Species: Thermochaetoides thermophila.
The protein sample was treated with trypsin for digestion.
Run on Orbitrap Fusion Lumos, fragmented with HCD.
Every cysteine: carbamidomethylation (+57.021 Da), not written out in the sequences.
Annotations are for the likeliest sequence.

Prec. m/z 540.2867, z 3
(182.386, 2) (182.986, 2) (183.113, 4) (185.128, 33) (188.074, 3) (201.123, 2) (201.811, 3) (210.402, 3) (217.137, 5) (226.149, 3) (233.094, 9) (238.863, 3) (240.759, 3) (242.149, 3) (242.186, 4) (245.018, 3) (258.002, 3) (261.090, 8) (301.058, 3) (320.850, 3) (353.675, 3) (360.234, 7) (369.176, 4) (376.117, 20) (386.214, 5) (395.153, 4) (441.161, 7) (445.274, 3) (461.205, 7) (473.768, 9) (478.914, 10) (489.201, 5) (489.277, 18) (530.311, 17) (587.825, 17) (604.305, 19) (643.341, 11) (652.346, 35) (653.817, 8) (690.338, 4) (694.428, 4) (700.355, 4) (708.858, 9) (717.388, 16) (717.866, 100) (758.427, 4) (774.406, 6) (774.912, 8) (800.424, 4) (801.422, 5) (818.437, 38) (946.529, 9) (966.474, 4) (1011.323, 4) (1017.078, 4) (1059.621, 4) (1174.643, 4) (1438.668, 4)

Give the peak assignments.
360.23 is y3 +GRK, 489.28 is y4 +E, 604.31 is y5 +D, 717.39 is y6 +I, 818.44 is y7 +T, 946.53 is y8 +K, 473.77 is y8++, 1059.62 is y9 +L, 530.31 is y9++, 1174.64 is y10 +D, 587.83 is y10++, 652.35 is y11++ +E, 717.87 is y12++ +M, 478.91 is y12+++, 774.41 is y13++ +L, 185.13 is b2 +AL, 801.42 is b7, 700.36 is y6-NH3, 800.42 is y7-H2O, 643.34 is y11-H2O++, 708.86 is y12-H2O++, 233.09 is internal-ME-CO, 242.19 is internal-LK, 261.09 is internal-ME, 376.12 is internal-MED, 489.20 is internal-LMED, 774.91 is y13++ isotope

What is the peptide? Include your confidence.
ALMEDLKTIDEGRK 99%